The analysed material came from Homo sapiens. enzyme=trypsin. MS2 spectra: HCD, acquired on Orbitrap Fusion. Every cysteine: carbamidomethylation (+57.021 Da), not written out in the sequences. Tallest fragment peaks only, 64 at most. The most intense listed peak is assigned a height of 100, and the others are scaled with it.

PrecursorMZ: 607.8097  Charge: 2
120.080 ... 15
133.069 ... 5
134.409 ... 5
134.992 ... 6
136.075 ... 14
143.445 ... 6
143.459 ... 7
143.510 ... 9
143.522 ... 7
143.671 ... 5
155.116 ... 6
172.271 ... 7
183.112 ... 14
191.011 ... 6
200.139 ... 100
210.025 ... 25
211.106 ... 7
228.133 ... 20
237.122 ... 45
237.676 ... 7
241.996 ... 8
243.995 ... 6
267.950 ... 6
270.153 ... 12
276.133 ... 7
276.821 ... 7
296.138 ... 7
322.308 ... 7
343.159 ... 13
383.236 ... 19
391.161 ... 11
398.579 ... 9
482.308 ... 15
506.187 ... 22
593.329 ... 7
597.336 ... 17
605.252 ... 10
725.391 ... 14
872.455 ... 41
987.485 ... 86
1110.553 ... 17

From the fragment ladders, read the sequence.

Precursor at m/z 607.8097 and 2+, hence neutral mass 1213.605 Da.

y ladder from the C-terminus, baseline water + proton = 19.018:
y? 270.153: +251.135 = a gap that this step does not resolve
y? 383.236: +113.083 = L/I
y? 482.308: +99.072 = V
y? 597.336: +115.028 = D
y? 725.391: +128.055 = Q
y? 872.455: +147.064 = F
y? 987.485: +115.030 = D
How far from the last y ion to MH+? 227.13 = a gap that may be A + R, or L/I + N, or Q + V (this step gives no order)

b-ion series, N-terminus onward, starting at 1.007 (a proton):
b2 228.133: +227.126 = a gap that may be A + R, or L/I + N, or Q + V (this step gives no order)
b3 343.159: +115.026 = D

So far the sequence reads <227.126>DFQDVL<251.135>, with masses in place of the unread parts. L is written for L/I.

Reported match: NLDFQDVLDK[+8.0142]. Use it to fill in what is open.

NL weighs 227.127, for the gap of 227.126.
DK[+8.0142] weighs 251.136, for the gap of 251.135.
Whole peptide: calculated 1213.607 Da, measured 1213.605.

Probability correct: 99%
Fragment annotation:
120.080,imm(F)
200.139,a2
211.106,b2-17
228.133,b2
270.153,y2
276.133,int(FQ)
343.159,b3
383.236,y3
391.161,int(DFQ)
482.308,y4
506.187,int(DFQD)
597.336,y5
725.391,y6
872.455,y7
987.485,y8